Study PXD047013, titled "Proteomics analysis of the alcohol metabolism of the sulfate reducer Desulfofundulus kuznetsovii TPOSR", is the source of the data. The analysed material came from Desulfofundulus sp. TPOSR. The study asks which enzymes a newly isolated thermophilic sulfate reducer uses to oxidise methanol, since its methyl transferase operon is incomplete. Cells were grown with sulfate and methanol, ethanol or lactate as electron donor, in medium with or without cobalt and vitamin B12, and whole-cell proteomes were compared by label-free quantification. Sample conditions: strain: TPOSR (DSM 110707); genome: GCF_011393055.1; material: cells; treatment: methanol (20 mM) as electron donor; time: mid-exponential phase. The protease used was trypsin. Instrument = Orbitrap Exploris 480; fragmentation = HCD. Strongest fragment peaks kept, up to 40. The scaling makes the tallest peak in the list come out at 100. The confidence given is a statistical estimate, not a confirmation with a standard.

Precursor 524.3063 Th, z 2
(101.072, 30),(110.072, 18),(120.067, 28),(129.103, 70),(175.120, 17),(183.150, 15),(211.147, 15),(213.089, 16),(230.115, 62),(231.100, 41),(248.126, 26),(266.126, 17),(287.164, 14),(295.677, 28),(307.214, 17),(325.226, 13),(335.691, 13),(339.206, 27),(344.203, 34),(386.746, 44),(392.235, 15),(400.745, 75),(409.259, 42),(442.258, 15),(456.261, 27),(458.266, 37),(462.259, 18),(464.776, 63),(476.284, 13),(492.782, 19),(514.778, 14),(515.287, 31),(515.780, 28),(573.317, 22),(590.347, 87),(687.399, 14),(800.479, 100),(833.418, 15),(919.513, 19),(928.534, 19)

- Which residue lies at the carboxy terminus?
  T (threonine).

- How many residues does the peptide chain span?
  The peptide is 9 residues long.

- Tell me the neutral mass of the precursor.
  The calculation (m/z − 1.00728) × 2 returns 1046.598 Da.

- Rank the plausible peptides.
  KPVHQPLQT
Match confidence: 99%

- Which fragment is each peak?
  imm(Q) = 101.072; imm(H) = 110.072; y1 = 120.067; int. PL-CO = 183.150; int. PL = 211.147; y2-H2O = 230.115; y2-NH3 = 231.100; y2 = 248.126; int. HQ = 266.126; b5-NH3^2 = 287.164; b5^2 = 295.677; b3-H2O = 307.214; b3 = 325.226; b6-NH3^2 = 335.691; int. QPL = 339.206; b6^2 = 344.203; b7-NH3^2 = 392.235; b7^2 = 400.745; b8-NH3^2 = 456.261; y4 = 458.266; b8^2 = 464.776; b5-NH3 = 573.317; b5 = 590.347; b6 = 687.399; b7 = 800.479; y8 = 919.513

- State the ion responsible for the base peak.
  The m/z 800.479 peak is b7, meaning the first 7 residues (KPVHQPL), charge 1+.

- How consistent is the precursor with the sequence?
  Compared with the calculated m/z (524.3009), the error amounts to +10.3 ppm.